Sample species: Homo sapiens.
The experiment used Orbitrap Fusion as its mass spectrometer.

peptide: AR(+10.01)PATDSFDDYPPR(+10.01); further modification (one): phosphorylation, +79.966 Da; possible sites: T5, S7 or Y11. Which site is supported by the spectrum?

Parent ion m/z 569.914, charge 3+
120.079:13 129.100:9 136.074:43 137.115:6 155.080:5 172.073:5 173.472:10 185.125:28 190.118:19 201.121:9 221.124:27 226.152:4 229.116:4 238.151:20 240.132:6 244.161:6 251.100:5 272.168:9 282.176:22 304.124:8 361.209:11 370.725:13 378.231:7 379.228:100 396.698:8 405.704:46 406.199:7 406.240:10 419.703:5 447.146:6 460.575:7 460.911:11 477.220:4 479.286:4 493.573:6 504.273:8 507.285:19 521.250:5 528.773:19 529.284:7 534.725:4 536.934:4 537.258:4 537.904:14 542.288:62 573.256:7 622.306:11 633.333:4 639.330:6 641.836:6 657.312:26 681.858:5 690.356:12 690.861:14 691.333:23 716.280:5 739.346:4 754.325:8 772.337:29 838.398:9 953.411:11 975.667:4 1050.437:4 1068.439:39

So it is S7: AR(+10.01)PATDS(+79.97)FDDYPPR(+10.01). Compatible with b5 at 507.285 and b6 at 622.306: S7. Not compatible: T5. The evidence from y4 at 542.288, y5 at 657.312 and y6 at 772.337 fits S7 and not Y11.

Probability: 0.99
Peak annotations:
120.079: immonium F
136.074: immonium Y
185.125: y1
190.118: y3++
221.124: b2-NH3
238.151: b2
282.176: y2
379.228: y3
406.240: b4
419.703: b8-H3PO4++
479.286: a5
507.285: b5
534.725: b10-H3PO4++
542.288: y4
622.306: b6
657.312: y5
691.333: b7-H3PO4
754.325: y6-H2O
772.337: y6
838.398: b8-H3PO4
1068.439: b10-H3PO4